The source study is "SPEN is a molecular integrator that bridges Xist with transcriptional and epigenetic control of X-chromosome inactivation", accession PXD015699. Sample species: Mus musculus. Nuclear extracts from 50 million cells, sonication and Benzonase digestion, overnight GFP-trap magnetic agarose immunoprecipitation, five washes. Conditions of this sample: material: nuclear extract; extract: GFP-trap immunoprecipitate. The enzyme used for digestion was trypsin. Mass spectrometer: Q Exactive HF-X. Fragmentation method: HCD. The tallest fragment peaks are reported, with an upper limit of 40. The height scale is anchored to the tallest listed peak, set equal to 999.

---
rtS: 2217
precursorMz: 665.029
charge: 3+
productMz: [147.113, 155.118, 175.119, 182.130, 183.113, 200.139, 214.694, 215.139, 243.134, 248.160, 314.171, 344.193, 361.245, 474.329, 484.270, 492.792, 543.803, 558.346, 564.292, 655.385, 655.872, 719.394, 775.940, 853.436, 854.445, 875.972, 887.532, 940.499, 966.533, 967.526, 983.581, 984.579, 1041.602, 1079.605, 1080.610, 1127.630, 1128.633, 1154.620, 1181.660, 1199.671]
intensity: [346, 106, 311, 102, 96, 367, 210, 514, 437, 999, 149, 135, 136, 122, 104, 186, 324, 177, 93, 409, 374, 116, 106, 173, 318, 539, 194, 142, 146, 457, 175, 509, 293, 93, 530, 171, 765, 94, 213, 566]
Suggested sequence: LEAELLQIEERHQEKK 0.90
PTMs: none; Matched intensity: 21%; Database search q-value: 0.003; Source protein: SWI/SNF-related matrix-associated actin-dependent regulator of chromatin subfamily E member 1 (Smarce1, O54941)
Peak assignments: 147.113 y1 | 215.139 a2 | 243.134 b2 | 314.171 b3 | 719.394 y11²⁺ | 775.940 y12²⁺ | 875.972 y14²⁺ | 940.499 y15²⁺